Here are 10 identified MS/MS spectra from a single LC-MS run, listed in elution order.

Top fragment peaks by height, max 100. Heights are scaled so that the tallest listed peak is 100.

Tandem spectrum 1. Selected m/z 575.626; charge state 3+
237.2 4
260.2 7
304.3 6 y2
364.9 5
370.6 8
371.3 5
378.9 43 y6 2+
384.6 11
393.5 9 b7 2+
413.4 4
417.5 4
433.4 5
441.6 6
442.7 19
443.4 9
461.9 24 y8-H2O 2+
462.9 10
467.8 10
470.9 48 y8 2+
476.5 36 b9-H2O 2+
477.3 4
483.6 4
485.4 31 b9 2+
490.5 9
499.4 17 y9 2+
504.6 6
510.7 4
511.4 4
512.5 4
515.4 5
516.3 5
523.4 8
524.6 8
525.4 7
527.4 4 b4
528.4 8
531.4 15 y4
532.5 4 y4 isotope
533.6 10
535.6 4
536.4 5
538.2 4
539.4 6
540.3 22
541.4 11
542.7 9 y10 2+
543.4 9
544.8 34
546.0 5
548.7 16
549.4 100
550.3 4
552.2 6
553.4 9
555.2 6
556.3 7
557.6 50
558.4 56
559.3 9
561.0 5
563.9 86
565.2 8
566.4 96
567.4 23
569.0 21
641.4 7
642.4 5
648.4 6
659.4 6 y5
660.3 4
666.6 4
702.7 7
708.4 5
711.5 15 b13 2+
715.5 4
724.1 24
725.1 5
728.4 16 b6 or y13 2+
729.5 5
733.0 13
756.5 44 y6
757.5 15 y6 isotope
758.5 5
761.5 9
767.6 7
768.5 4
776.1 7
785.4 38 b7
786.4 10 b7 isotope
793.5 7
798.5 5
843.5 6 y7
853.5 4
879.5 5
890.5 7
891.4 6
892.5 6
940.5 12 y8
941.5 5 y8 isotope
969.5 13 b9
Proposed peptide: IRQENSGPSPQNIER [firm, 99%]
Backbone bonds with an ion: 9 of 14; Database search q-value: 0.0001; Precursor neutral mass: 1723.856 Da; Order not shown by the fragments: I1-E4, N12-I13, E14-R15

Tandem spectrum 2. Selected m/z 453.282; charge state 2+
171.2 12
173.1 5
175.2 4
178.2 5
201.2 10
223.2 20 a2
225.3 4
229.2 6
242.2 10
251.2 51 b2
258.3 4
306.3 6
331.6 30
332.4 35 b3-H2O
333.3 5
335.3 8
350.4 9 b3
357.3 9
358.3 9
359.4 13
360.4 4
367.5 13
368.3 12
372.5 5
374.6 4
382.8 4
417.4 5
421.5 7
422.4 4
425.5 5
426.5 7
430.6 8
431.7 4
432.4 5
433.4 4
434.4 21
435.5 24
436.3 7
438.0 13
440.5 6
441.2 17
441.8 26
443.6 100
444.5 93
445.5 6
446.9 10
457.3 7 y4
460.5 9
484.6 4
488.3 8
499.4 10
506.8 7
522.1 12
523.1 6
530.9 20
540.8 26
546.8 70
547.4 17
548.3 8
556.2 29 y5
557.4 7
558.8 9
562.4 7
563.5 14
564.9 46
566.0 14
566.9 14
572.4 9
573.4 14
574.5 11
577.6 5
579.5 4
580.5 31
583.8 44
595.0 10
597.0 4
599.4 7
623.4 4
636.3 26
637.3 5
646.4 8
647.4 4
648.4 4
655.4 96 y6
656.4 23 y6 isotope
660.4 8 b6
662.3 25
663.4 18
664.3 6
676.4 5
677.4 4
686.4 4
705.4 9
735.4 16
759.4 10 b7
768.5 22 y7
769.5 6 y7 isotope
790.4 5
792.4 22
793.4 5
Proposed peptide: HLVVPNVK [firm, 99%]
Backbone bonds with an ion: 6 of 7; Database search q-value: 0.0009; Precursor neutral mass: 904.549 Da; Order not shown by the fragments: P5-N6

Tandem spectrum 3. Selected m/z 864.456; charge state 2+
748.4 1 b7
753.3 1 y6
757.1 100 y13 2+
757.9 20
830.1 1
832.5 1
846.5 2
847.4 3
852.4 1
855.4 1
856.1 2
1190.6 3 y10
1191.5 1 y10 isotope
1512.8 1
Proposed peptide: SQPPQPLQVTQSVYR [good, 90%]
Backbone bonds with an ion: 4 of 14; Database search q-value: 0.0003; Precursor neutral mass: 1726.897 Da; Order not shown by the fragments: S1-Q2, P3-Q5, P6-L7, Q8-V9, T10-R15

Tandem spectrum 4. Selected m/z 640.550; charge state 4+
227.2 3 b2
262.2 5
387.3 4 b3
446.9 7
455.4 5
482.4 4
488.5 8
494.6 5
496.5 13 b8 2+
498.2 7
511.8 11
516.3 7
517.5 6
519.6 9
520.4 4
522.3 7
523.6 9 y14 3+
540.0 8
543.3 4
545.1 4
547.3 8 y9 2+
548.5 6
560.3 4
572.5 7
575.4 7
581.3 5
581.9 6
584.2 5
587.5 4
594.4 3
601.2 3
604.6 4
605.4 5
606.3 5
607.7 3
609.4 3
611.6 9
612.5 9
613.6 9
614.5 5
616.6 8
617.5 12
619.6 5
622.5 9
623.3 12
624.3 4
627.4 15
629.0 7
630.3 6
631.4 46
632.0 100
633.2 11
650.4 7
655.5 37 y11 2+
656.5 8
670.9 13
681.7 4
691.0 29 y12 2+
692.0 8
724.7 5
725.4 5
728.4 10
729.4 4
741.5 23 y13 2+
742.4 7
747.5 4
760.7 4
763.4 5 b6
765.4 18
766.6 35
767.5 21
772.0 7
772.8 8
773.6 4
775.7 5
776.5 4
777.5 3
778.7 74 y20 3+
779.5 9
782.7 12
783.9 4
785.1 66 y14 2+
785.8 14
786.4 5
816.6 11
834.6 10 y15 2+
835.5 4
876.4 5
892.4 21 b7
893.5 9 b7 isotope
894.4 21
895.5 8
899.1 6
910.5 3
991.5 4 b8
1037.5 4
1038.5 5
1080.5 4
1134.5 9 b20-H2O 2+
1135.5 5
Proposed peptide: ILC(+57.02)TFQEVSTASEDDLSHDHVR [firm, 99%]
Backbone bonds with an ion: 9 of 21; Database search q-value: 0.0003; Precursor neutral mass: 2558.171 Da; Order not shown by the fragments: T4-Q6, S12-E13, D14-R22

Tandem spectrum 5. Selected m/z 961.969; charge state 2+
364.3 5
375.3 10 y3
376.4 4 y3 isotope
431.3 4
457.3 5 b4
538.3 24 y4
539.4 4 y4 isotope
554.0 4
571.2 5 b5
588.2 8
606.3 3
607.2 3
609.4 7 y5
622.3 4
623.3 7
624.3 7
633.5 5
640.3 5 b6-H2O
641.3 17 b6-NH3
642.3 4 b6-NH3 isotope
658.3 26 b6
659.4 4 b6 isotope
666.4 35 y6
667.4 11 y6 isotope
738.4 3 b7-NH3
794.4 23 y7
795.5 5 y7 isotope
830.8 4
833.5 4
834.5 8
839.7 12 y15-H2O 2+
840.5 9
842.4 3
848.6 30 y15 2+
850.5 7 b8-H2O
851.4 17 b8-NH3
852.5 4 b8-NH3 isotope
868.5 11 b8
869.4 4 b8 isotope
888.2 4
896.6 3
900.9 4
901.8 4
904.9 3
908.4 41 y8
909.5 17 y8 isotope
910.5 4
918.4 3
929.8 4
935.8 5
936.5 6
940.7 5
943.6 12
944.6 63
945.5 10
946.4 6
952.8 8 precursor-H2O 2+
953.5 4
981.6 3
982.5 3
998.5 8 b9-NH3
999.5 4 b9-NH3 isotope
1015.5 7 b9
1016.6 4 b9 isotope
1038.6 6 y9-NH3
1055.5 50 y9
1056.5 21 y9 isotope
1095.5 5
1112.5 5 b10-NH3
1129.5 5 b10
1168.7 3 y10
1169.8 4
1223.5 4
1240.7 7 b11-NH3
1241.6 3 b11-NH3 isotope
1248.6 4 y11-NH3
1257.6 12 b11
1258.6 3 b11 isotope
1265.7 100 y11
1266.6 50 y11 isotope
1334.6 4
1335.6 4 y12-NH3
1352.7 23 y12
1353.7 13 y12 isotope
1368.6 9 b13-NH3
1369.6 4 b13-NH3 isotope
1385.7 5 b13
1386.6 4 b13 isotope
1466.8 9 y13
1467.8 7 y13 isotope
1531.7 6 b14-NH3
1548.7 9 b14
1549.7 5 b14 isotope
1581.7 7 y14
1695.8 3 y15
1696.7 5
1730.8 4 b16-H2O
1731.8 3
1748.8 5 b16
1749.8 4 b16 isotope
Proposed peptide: NINDNSPIFNQGAYTVR [firm, 99%]
Backbone bonds with an ion: 14 of 16; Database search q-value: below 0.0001; Precursor neutral mass: 1921.923 Da; Order not shown by the fragments: N1-I2, T15-V16

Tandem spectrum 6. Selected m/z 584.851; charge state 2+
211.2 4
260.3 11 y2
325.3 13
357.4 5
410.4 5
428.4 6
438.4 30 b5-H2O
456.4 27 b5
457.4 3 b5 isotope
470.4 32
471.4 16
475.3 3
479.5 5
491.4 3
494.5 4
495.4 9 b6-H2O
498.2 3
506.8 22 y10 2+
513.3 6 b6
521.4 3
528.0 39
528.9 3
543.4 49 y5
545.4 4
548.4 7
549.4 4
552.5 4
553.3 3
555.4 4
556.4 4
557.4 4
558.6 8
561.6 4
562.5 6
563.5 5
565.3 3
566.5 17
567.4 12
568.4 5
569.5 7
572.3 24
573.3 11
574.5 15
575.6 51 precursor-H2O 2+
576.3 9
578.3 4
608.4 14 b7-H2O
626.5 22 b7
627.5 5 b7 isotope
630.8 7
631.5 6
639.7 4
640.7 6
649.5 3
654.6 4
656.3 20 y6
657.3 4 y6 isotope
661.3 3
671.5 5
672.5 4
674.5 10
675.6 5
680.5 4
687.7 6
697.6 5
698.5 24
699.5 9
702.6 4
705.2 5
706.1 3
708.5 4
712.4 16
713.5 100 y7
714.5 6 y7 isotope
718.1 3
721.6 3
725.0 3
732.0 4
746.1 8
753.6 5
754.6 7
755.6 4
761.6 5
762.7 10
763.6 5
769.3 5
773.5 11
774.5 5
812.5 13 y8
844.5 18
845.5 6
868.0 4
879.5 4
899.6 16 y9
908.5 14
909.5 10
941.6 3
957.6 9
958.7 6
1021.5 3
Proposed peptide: GVLSVGIPGELK [firm, 99%]
Backbone bonds with an ion: 7 of 11; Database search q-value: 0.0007; Precursor neutral mass: 1167.687 Da; Order not shown by the fragments: G1-V2, P8-E10, L11-K12

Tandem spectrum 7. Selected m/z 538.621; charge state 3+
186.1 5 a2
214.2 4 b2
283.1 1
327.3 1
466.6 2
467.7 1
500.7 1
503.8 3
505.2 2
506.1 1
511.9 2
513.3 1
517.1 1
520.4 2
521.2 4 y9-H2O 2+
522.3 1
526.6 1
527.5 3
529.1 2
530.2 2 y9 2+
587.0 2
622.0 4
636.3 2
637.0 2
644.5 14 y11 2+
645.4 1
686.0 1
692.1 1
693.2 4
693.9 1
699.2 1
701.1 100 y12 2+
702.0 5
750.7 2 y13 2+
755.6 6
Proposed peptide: NVIDLLQDVDDAKR [good, 90%]
Backbone bonds with an ion: 4 of 13; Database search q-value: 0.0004; Precursor neutral mass: 1612.841 Da; Order not shown by the fragments: D4-L5, L6-R14

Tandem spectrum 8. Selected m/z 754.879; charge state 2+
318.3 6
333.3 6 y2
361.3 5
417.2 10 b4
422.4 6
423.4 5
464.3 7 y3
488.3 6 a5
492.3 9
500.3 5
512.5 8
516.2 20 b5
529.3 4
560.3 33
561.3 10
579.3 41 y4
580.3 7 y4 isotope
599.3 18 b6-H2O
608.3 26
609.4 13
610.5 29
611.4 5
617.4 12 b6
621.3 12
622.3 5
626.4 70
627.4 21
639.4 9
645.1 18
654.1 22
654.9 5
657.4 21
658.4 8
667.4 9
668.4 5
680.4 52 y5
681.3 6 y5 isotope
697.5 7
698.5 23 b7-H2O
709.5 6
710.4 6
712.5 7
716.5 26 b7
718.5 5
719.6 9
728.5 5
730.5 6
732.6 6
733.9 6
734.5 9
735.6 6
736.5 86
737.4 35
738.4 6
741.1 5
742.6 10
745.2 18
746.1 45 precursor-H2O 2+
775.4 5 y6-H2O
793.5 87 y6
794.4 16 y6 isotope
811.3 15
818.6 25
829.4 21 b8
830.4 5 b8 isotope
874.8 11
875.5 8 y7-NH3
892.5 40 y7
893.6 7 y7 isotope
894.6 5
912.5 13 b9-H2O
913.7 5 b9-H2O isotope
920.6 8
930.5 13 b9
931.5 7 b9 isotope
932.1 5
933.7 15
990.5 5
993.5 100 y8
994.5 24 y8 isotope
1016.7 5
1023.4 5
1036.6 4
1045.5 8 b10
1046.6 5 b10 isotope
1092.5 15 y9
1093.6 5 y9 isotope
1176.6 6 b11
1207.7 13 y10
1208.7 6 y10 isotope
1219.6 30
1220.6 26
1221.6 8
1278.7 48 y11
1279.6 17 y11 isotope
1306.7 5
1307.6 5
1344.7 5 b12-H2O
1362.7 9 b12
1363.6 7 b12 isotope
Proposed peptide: VMADVTVLTDMWK [firm, 99%]
Backbone bonds with an ion: 11 of 12; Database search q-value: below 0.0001; Precursor neutral mass: 1507.743 Da; Order not shown by the fragments: V1-M2

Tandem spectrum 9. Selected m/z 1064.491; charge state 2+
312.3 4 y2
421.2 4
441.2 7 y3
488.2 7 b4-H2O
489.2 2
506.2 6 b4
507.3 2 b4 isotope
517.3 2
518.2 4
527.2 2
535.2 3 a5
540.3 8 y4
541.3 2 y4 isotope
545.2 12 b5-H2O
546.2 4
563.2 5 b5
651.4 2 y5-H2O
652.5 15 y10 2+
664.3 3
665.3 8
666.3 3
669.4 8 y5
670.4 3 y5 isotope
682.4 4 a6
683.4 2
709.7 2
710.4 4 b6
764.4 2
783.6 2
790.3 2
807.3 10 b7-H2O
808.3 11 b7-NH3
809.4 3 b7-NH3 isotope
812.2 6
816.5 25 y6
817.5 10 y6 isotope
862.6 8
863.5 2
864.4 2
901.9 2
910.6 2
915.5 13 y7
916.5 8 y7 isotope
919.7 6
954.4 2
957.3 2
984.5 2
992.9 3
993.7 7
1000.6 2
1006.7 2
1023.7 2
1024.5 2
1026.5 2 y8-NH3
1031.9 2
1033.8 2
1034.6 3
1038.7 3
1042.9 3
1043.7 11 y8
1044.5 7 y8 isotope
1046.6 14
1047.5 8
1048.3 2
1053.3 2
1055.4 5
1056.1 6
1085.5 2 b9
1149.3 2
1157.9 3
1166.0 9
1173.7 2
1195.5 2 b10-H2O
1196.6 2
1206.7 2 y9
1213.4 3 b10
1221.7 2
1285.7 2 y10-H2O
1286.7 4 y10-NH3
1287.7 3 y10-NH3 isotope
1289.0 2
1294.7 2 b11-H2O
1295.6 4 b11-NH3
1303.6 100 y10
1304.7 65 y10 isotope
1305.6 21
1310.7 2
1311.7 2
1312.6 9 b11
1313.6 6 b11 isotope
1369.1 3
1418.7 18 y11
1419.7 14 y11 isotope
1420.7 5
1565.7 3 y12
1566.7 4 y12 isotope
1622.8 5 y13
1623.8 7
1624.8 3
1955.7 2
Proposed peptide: (+42.01)-TFNTGFDPYQVFEVEHR [firm, 99%]
Backbone bonds with an ion: 12 of 16; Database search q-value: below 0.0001; Precursor neutral mass: 2126.967 Da; Order not shown by the fragments: T1-T4, H16-R17

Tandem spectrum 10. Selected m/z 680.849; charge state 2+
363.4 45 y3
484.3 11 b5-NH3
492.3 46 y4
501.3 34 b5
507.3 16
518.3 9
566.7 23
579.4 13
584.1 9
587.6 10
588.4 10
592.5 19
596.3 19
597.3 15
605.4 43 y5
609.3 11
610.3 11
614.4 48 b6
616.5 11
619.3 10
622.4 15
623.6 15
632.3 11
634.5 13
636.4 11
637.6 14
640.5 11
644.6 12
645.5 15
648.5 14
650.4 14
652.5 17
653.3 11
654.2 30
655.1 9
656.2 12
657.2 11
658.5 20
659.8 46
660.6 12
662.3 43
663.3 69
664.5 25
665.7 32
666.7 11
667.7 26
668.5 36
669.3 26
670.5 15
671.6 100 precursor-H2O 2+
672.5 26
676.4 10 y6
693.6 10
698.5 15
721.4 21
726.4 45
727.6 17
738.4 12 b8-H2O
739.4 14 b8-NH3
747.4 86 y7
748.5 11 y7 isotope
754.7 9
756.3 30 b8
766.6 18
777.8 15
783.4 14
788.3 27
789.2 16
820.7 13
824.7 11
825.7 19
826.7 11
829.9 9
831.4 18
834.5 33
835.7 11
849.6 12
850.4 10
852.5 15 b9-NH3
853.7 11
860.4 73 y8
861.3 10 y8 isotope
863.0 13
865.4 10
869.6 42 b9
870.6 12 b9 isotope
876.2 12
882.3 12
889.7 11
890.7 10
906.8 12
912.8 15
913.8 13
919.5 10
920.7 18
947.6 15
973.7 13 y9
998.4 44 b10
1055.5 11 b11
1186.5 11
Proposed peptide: DASNLLAALEGMR [firm, 99%]
Backbone bonds with an ion: 8 of 12; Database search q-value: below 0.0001; Precursor neutral mass: 1359.683 Da; Order not shown by the fragments: D1-N4, M12-R13

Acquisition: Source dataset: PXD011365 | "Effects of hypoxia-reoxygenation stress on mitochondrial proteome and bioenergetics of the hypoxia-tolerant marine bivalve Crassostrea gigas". The sample originates from Magallana gigas. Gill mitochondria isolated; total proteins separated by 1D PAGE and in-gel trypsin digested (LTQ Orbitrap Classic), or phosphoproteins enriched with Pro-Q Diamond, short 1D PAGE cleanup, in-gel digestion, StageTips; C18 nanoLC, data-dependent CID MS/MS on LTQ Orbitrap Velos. Sample conditions: material: gill mitochondria; extract: phosphoprotein-enriched mitochondrial proteins. Protease for the digest: trypsin. Spectra were acquired by CID fragmentation. The fragment scans are low resolution (about ±0.5 m/z).